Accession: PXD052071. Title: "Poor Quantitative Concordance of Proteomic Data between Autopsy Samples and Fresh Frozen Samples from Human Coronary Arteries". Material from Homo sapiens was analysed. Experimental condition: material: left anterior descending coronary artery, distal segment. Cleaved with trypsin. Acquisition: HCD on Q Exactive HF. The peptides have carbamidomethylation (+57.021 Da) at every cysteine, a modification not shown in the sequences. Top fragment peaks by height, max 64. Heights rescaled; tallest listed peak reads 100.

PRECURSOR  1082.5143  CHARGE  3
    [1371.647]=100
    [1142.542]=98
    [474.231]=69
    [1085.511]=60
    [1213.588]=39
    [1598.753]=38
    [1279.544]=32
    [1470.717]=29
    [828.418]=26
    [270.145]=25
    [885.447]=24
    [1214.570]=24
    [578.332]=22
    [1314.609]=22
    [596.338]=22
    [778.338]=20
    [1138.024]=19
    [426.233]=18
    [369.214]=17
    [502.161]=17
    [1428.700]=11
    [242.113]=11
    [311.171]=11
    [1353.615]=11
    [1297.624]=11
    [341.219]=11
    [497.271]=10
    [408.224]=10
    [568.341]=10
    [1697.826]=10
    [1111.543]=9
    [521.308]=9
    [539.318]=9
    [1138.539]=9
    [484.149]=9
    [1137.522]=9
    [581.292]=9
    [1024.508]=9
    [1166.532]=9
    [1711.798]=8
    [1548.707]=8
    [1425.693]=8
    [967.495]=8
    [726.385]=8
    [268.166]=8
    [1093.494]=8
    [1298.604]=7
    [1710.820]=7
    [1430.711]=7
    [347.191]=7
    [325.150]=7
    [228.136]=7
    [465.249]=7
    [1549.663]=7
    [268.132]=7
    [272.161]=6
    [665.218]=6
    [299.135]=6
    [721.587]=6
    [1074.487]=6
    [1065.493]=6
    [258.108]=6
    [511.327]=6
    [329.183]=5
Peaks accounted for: -
Best hit: no peptide assigned
Neutral mass: 3244.521 Da